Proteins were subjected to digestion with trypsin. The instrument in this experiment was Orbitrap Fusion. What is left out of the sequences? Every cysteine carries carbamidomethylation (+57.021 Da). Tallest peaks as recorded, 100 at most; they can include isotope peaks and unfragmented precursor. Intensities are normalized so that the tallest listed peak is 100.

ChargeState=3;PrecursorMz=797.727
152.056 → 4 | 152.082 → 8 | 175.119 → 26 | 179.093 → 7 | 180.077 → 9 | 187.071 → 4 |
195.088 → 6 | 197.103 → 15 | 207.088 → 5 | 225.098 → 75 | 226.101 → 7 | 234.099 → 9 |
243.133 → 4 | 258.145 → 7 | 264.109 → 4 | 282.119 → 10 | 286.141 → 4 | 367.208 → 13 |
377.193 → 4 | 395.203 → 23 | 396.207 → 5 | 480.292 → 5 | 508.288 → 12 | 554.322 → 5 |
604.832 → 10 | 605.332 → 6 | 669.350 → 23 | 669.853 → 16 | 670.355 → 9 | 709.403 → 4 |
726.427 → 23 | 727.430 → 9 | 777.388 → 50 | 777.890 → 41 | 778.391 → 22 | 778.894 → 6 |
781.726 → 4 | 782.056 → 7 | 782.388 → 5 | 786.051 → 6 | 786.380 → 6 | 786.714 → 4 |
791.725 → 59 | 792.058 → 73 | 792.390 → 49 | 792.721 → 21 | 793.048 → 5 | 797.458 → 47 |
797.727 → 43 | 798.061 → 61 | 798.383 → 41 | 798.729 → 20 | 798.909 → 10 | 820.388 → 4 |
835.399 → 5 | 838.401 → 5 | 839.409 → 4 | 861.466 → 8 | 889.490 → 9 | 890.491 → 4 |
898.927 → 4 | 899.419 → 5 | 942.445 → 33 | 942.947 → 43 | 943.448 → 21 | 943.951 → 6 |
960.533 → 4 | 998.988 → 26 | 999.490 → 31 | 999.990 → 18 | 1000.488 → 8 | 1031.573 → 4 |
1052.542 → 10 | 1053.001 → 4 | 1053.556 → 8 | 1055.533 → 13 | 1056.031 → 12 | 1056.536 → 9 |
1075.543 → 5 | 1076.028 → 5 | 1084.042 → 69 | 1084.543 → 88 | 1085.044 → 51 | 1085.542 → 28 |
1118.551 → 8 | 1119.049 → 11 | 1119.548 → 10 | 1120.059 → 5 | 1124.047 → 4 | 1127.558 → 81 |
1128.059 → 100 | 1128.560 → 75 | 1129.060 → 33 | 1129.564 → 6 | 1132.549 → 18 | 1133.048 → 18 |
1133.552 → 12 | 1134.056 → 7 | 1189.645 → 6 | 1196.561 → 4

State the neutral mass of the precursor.
2390.159 Da, which is the difference m/z − 1.00728 multiplied by 3.

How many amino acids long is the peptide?
Length: 20 residues.

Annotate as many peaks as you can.
y1+ 175.119, a2+ 197.103, b2-H2O+ 207.088, b2+ 225.098, b2+ iso1 226.101, internal SGL 258.145, b3-H2O+ 264.109, b3+ 282.119, a4+ 367.208, b4-H2O+ 377.193, b4+ 395.203, b4+ iso1 396.207, a5+ 480.292, b5+ 508.288, y9++ 604.832, y9++ iso1 605.332, y10++ 669.350, y10++ iso1 669.853, y10++ iso2 670.355, y6-NH3+ 709.403, y6+ 726.427, y6+ iso1 727.430, y12++ 777.388, y12++ iso1 777.890, y12++ iso2 778.391, y12++ iso3 778.894, p-H2O+++ 791.725, p-H2O+++ iso1 792.058, p-H2O+++ iso2 792.390, p-H2O+++ iso3 792.721, p+++ 797.727, p+++ iso1 798.061, b8-H2O+ 820.388, b8+ 838.401, b8+ iso1 839.409, y7+ 889.490, y7+ iso1 890.491, y14++ 898.927, y15++ 942.445, y15++ iso1 942.947, y15++ iso2 943.448, y15++ iso3 943.951, y16++ 998.988, y16++ iso1 999.490, y16++ iso2 999.990, y16++ iso3 1000.488, y8+ 1052.542, y17++ 1055.533, y17++ iso1 1056.031, y17++ iso2 1056.536, y18++ 1084.042, y18++ iso1 1084.543, y18++ iso2 1085.044, y18++ iso3 1085.542, y19-H2O++ 1118.551, y19-H2O++ iso1 1119.049, y19-H2O++ iso2 1119.548, y19-H2O++ iso3 1120.059, y19++ 1127.558, y19++ iso1 1128.059, y19++ iso2 1128.560, y19++ iso3 1129.060

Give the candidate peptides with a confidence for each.
HSGLISQDSEERYYPLNNIR, 0.99